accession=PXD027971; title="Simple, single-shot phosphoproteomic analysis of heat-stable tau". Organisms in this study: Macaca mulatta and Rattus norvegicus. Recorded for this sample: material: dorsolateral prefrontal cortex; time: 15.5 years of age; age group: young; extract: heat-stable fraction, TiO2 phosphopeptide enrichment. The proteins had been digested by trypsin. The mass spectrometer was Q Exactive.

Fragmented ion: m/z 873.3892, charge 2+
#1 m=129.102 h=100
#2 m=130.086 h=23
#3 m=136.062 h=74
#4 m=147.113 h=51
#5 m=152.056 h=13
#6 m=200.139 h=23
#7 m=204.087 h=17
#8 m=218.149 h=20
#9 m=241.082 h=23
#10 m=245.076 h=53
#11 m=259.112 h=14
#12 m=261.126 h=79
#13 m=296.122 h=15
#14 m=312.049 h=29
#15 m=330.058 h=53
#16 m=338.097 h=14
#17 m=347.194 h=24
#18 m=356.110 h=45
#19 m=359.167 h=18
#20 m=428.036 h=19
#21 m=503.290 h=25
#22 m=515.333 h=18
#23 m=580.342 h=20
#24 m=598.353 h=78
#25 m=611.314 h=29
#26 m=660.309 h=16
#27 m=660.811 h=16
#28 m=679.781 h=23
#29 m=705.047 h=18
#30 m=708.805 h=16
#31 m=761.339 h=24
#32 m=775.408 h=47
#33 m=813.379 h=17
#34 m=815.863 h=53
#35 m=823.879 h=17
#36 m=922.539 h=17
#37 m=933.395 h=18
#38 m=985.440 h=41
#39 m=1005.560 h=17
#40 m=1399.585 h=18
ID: DSRPSQAAGDNQGDEAK
Certainty: 90%
Could also be: -
Elemental formula: C67H108N24O31
Monoisotopic mass: 1744.7612 Da
Matched intensity: 35%
Fragment annotation: 147.113 = y(1) | 218.149 = y(2) | 347.194 = y(3) | 761.339 = y(7) | 933.395 = y(9) | 815.863 = y(16)(2+) | 359.167 = b(3) | 813.379 = b(8) | 985.440 = b(10) | 1399.585 = b(14) | 129.102 = y(1)-H2O | 130.086 = y(1)-NH3 | 200.139 = y(2)-H2O